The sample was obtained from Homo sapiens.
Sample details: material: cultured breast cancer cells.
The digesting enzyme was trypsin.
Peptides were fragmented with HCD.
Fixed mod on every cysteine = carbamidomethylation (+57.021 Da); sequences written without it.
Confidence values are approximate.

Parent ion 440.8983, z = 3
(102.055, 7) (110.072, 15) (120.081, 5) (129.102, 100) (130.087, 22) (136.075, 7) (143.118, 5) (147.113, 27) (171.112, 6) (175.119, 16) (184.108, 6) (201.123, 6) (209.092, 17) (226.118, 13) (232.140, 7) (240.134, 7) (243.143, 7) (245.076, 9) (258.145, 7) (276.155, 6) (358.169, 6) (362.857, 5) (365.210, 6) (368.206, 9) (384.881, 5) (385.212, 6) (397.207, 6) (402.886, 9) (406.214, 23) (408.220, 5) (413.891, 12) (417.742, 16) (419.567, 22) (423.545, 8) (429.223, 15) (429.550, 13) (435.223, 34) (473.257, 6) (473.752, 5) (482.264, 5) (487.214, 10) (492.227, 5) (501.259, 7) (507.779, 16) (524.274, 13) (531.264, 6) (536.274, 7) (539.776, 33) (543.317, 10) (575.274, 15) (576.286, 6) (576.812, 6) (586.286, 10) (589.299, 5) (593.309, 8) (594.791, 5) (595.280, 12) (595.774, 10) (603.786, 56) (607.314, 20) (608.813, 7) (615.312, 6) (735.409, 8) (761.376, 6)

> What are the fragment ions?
[(102.055, "E immonium"), (129.102, "y1-H2O+"), (130.087, "y1-NH3+"), (147.113, "y1+"), (226.118, "b2-NH3+"), (243.143, "b2+"), (258.145, "y2-H2O+"), (276.155, "y2+"), (358.169, "b3+"), (368.206, "y6++"), (402.886, "y10+++"), (417.742, "y7++"), (419.567, "prec-CH4SO+++"), (435.223, "prec-NH3+++"), (473.257, "y8-H2O++"), (473.752, "y8-NH3++"), (482.264, "y8++"), (487.214, "b4+"), (507.779, "y9-CH4SO++"), (531.264, "y9-NH3++"), (536.274, "y4+"), (539.776, "y9++"), (543.317, "y5-CH4SO+"), (586.286, "b5+"), (589.299, "y5-H2O+"), (607.314, "y5+"), (735.409, "y6+")]

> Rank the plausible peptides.
NKDEVKAM[Oxidation]IEK
Conf.: 0.99